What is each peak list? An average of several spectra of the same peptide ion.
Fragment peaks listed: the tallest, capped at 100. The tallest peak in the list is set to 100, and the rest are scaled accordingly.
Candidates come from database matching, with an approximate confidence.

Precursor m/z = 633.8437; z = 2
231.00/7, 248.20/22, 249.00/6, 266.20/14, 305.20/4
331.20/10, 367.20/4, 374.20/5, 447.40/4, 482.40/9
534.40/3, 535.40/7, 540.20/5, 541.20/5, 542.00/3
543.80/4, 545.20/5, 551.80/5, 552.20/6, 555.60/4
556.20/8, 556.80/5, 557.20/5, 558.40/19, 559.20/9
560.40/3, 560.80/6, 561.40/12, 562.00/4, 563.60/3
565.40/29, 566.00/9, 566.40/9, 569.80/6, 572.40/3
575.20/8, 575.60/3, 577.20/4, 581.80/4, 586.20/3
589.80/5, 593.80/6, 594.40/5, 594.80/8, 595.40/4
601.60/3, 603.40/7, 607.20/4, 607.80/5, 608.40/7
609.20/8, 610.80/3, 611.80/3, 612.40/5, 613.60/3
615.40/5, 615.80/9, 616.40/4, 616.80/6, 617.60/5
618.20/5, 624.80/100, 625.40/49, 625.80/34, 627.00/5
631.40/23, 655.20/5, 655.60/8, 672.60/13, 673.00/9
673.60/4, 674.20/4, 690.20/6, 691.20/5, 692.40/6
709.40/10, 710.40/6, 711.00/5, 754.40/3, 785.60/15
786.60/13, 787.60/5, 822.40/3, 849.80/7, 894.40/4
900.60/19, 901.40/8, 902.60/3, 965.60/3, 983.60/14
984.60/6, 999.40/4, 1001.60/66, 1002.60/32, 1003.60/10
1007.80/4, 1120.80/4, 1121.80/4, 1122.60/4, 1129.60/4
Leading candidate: HKTDLNPSNLK (99%)
Modified residues: none
Formula: C54H91N17O18
Monoisotopic mass: 1265.6728 Da
Share of listed intensity explained: 42%
Backbone bonds with an ion: 7 of 10
Order not shown by the fragments: P7-L10
Fragment assignments: 248.20: b2-H2O, 266.20: b2, 367.20: b3, 482.40: b4, 558.40: y5, 565.40: y10++, 624.80: precursor-H2O++, 672.60: y6, 692.40: b6-NH3, 709.40: b6, 710.40: b6 isotope, 785.60: y7, 900.60: y8, 901.40: y8 isotope, 983.60: y9-H2O, 1001.60: y9, 1002.60: y9 isotope, 1120.80: b10

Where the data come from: The sample material stems from Danio rerio. Fragmented by CID. Low-resolution MS/MS; allow 0.5 m/z on fragment masses.